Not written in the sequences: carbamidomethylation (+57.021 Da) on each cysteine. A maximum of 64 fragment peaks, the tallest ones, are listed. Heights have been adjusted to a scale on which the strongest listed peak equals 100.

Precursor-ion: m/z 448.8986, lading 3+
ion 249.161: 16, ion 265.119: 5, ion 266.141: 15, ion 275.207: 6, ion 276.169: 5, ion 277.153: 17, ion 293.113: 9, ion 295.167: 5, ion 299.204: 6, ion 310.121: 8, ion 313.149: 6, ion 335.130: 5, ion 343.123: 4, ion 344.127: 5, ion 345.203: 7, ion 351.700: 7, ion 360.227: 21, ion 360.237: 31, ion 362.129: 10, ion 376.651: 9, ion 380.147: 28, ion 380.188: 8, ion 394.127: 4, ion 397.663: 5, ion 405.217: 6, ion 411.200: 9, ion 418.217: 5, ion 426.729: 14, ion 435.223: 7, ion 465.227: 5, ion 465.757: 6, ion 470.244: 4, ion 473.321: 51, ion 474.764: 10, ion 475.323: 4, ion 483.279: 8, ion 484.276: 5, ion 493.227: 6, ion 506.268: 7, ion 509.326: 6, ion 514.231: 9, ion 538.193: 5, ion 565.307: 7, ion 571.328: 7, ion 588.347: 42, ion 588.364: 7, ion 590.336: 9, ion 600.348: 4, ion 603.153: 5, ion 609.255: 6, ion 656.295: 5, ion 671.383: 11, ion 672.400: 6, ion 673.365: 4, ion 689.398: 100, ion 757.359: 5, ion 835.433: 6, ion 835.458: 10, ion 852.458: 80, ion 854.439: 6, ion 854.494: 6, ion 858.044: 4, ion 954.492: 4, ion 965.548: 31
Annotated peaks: y3 +GKR = 360.237, y4 +L = 473.321, y5 +D = 588.347, y6 +T = 689.398, y6^2+ = 345.203, y7 +Y = 852.458, y7^2+ = 426.729, y8 +L = 965.548, y8^2+ = 483.279, b3 +SEY = 380.147, b4 +L = 493.227, b5 +Y = 656.295, y5-NH3 = 571.328, y6-H2O = 671.383, y7-NH3 = 835.433, y7-NH3^2+ = 418.217, y8-NH3^2+ = 474.764, int YL-CO = 249.161, int YT = 265.119, int YL = 277.153, int EY = 293.113
First choice: SEYLYTDLGKR
Chance of being right: 0.99
Formula: C60H93N15O20; Monoisotopic mass: 1343.6721 Da; Intensity explained: 64%; Backbone bonds with an ion: 6 of 10; Source protein: Omp31-1, outer membrane protein, 31 kDa (omp31-1, F8WJS1); Protein positions: 220-230; Protein's organism: Brucella abortus; Measured neutral mass: 1343.674 Da; Order not fixed by the main ion series: S1-Y3, G9-R11

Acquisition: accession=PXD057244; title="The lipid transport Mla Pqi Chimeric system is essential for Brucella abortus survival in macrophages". The material is from Brucella abortus. Cells lysed with DDM buffer and sonicated; avidin blocking; MpcA-StrepTag affinity purification on MagStrep XT beads; FASP tryptic digestion; LC-MS/MS on a timsTOF Pro. The protease used was trypsin. Instrument | timsTOF Pro.